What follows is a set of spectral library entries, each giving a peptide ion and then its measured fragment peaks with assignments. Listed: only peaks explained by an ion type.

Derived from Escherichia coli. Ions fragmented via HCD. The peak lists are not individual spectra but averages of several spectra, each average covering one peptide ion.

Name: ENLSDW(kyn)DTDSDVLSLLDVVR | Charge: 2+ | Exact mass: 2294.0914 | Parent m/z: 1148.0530
175.119 0.467 <y1>
226.083 0.261 <b2-H2O>
244.093 0.742 <b2>
274.187 0.261 <y2>
339.165 0.505 <b3-H2O>
357.176 0.278 <b3>
373.256 0.346 <y3>
426.199 0.230 <b4-H2O>
444.208 0.131 <b4>
488.283 0.580 <y4>
601.366 0.542 <y5>
714.447 0.325 <y6>
801.482 1.000 <y7>
864.328 0.133 <b7>
914.568 0.835 <y8>
1013.636 0.307 <y9>
1128.665 0.237 <y10>
1215.689 0.516 <y11>
1330.717 0.457 <y12>
1431.761 0.488 <y13>
1546.807 0.451 <y14>
1736.851 0.165 <y15>
END
ID confidence: almost certain, 99%

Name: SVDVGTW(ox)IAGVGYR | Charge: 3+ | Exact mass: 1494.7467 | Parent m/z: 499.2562
112.087 0.047 <imm(R-NH3)>
136.076 0.341 <imm(Y)>
158.092 0.094 <y1-NH3>
159.093 0.091 <imm(W)>
159.113 1.000 <a2>
169.097 0.054 <b2-H2O>
175.119 0.437 <y1>
187.108 0.652 <b2>
240.135 0.079 <internal VGT-H2O>
258.146 0.105 <internal VGT>
272.125 0.068 <internal DVG>
285.156 0.083 <internal AGVG>
302.134 0.172 <b3>
395.204 0.208 <y3>
494.273 0.066 <y4>
551.294 0.437 <y5>
622.331 0.569 <y6>
735.415 0.174 <y7>
END
ID confidence: almost certain, 99%